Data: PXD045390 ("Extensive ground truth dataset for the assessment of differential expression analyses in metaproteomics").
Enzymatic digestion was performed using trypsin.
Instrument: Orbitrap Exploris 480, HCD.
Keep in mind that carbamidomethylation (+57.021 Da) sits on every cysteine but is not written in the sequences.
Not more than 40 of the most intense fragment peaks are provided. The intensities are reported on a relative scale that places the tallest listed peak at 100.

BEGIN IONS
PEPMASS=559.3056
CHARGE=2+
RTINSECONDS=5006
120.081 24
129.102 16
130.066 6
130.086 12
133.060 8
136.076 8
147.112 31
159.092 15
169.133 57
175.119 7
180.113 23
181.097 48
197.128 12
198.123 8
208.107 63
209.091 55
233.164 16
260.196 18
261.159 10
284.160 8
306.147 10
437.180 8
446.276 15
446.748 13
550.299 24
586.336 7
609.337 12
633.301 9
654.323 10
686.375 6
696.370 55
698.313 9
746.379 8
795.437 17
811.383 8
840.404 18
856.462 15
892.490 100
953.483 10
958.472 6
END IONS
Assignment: QPPVSYWLK
Assignment confidence: 99%
Modifications: none | Monoisotopic mass: 1116.5968 Da | Share of listed intensity explained: 75% | Cleavages seen: 7 of 8 | Measured neutral mass: 1116.597 Da | Residues whose order the peaks leave open: Q1-P2
Peaks accounted for: 129.102 [y1-H2O], 130.086 [y1-NH3], 136.076 [imm(Y)], 147.112 [y1], 159.092 [imm(W)], 169.133 [internal PV-CO], 197.128 [internal PV], 198.123 [a2], 208.107 [b2-H2O], 209.091 [b2-NH3], 260.196 [y2], 284.160 [internal PVS], 306.147 [b3-NH3], 437.180 [internal SYW], 446.276 [y3], 446.748 [y7^2], 550.299 [precursor-H2O^2], 609.337 [y4], 633.301 [internal PVSYW], 654.323 [b6-H2O], 696.370 [y5], 795.437 [y6], 840.404 [b7-H2O], 892.490 [y7], 953.483 [b8-H2O]